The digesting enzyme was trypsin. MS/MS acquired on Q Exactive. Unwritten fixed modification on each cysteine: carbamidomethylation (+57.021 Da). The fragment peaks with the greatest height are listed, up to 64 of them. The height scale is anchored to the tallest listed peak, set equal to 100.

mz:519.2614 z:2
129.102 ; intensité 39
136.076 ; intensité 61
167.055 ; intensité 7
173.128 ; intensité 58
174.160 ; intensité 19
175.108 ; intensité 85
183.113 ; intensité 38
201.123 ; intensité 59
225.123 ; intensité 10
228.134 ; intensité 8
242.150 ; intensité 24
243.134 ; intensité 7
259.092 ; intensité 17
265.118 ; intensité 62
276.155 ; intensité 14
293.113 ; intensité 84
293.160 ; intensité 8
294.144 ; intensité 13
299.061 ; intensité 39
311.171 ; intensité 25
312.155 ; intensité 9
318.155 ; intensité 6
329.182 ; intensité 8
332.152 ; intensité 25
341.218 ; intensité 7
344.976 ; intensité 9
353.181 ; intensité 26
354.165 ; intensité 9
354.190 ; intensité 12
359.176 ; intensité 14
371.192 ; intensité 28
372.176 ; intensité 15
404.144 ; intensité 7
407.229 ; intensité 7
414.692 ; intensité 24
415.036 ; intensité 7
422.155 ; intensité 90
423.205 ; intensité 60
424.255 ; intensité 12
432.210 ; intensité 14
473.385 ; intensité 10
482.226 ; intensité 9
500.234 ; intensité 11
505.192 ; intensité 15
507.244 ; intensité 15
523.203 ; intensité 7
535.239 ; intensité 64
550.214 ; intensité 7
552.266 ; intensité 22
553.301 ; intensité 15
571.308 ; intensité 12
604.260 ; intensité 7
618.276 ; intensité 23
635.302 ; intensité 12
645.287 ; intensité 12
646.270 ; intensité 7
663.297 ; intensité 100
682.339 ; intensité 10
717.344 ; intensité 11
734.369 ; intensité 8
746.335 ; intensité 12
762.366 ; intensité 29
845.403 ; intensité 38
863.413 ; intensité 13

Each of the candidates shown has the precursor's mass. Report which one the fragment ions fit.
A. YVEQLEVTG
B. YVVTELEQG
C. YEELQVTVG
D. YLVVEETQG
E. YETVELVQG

The answer is C.

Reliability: 0.99
Peak annotations: imm Y 136.076; int VT-CO 173.128; y2 175.108; int VT-H2O 183.113; int VT 201.123; int EL-H2O 225.123; int QV 228.134; int LQ 242.150; int EL 243.134; int EE 259.092; a2 265.118; y3 276.155; b2 293.113; int QVT-H2O 311.171; int QVT 329.182; int LQV 341.218; int ELQ-H2O 353.181; int EEL-H2O 354.165; int ELQ 371.192; int EEL 372.176; b3-H2O 404.144; b3 422.155; int EELQ 500.234; a4 507.244; b4 535.239; a5 635.302; b5-H2O 645.287; b5-NH3 646.270; b5 663.297; a6 734.369; b6 762.366; b7-H2O 845.403; b7 863.413